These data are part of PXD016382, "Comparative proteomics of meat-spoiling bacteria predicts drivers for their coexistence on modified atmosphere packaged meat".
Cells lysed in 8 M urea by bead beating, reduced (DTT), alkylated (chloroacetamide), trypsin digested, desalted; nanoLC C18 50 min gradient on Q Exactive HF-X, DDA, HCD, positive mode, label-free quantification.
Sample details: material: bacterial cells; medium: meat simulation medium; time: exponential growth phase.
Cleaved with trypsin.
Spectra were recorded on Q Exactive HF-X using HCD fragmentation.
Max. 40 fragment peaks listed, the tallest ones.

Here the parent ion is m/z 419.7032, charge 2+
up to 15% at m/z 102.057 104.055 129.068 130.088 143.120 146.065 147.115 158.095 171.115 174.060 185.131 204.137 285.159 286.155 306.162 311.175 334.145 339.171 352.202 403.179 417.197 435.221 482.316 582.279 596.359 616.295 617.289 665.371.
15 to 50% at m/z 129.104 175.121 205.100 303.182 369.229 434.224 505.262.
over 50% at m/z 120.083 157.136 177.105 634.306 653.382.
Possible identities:
1) GFEAMGAR (0.99)
Monoisotopic mass: 837.3803 Da | Mass error: +13.7 ppm | Matched intensity: 62% | Backbone bonds with an ion: 5 of 7 | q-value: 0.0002 | Precursor neutral mass: 837.392 Da | Residues the ladder does not order: G1-F2, G6-A7
Explained peaks:
175.121 → y1
303.182 → y3
434.224 → y4
505.262 → y5
634.306 → y6
205.100 → b2
334.145 → b3
158.095 → y1-NH3
286.155 → y3-NH3
417.197 → y4-NH3
616.295 → y6-H2O
177.105 → a2
129.068 → int(GA)
102.057 → imm(E)
104.055 → imm(M)
120.083 → imm(F)
Likely co-fragmented peptide: AIGNLPPR (2+), giving b2 185.131, y3 369.229, y4 482.316, y5 596.359, y6 653.382